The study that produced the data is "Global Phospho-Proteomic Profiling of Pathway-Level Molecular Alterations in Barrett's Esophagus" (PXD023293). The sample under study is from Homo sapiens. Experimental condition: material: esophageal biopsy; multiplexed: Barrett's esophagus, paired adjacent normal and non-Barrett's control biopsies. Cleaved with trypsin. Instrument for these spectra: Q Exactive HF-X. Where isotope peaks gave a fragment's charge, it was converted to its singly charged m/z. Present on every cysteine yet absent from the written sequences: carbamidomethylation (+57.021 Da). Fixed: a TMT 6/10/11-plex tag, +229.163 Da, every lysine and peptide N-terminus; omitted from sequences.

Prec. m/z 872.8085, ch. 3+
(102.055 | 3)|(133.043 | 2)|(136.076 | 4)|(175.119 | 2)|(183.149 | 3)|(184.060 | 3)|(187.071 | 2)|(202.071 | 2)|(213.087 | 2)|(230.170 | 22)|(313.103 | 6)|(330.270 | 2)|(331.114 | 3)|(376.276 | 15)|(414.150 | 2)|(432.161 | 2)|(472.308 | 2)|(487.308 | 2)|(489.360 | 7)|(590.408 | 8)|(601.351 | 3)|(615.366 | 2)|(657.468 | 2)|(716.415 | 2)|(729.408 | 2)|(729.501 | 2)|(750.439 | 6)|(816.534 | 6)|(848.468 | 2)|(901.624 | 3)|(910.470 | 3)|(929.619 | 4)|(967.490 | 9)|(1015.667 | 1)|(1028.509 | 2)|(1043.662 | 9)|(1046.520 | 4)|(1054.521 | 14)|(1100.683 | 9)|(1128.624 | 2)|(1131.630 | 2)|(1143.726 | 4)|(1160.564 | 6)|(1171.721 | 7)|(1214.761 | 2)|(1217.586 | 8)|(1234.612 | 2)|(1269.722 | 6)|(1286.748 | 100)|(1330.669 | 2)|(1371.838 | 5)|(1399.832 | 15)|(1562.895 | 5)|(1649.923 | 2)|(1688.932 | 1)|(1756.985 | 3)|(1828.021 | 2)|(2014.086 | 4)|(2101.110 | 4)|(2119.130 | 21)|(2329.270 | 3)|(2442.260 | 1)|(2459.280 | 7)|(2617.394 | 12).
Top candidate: AKASLNGADIYSGCCTLK (0.99)
PTMs: only the fixed ones
Chemical formula: C104[13C]12H193N26[15N]3O34S2
Calculated mass: 2615.4020 Da
Precursor mass error: +0.6 ppm
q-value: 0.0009
Observed mass: 2615.404 Da
Order not fixed by the main ion series: A1-A3
Annotated peaks: 1286.748 is b9 | 230.170 is cleaved tag | 1399.832 is b10 | 376.276 is y1 | 1054.521 is y7 | 967.490 is y6 | 1043.662 is b6 | 1100.683 is b7 | 1217.586 is y8 | 590.408 is y3 | 1171.721 is b8 | 489.360 is y2 | 750.439 is y4 | 1269.722 is b9-NH3 | 816.534 is b4 | 1562.895 is b11 | 1371.838 is a10 | 1143.726 is a8 | 929.619 is b5 | 136.076 is imm. Y | 910.470 is y5 | 901.624 is a5 | 133.043 is imm. C(cam) | 1330.669 is y9 | 729.501 is b3 | 1649.923 is b12 | 187.071 is internal AD | 1688.932 is b13-H2O | 1015.667 is a6